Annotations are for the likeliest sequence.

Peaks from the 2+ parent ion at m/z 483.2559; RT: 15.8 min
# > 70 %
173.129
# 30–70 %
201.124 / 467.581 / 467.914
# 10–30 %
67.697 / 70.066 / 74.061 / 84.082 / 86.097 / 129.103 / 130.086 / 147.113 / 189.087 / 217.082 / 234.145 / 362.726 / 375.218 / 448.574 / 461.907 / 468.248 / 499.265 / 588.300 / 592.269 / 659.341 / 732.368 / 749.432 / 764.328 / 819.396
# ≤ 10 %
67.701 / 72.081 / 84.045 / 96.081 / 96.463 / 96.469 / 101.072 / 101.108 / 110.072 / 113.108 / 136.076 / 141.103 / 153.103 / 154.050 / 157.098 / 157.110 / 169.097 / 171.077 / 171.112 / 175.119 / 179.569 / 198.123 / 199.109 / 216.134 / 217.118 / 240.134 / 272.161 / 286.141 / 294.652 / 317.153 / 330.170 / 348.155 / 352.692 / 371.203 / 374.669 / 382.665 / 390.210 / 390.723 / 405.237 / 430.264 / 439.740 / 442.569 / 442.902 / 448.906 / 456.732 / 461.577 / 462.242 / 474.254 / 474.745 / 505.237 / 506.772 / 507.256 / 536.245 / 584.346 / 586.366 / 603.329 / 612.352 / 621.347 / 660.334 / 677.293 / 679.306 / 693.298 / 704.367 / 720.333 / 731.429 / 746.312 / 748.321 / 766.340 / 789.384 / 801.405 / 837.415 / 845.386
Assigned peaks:
147.113: y1
234.145: y2
430.264: y4
586.366: y5
749.432: y6
375.218: y6++
439.740: y7++
217.082: b2
536.245: b4
317.153: b5++
732.368: b6
819.396: b7
129.103: y1-H2O
130.086: y1-NH3
216.134: y2-H2O
217.118: y2-NH3
189.087: a2
704.367: a6
474.254: p-H2O++
474.745: p-NH3++
70.066: P immonium
72.081: V immonium
84.045: E-H2O immonium
84.082: K-NH3 immonium
101.108: K immonium
136.076: Y immonium
Best match: SEYRPVSK (0.99)
Mods: none
Chemical formula: C42H68N12O14
Precursor mass error: -0.6 ppm
Backbone bonds with an ion: 7 of 7
Measured neutral mass: 964.497 Da
Stretches of unproven order: none

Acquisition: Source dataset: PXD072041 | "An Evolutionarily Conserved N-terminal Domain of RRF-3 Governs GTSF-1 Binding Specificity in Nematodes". Species in the dataset: Caenorhabditis briggsae and Pristionchus pacificus. Sample conditions: material: whole animals (gravid adults); genotype: wild type; treatment: IgG control (rabbit IgG); time: adult; extract: immunoprecipitation. Digested with trypsin. For these measurements the instrument was Q Exactive Plus and fragmentation was done by HCD.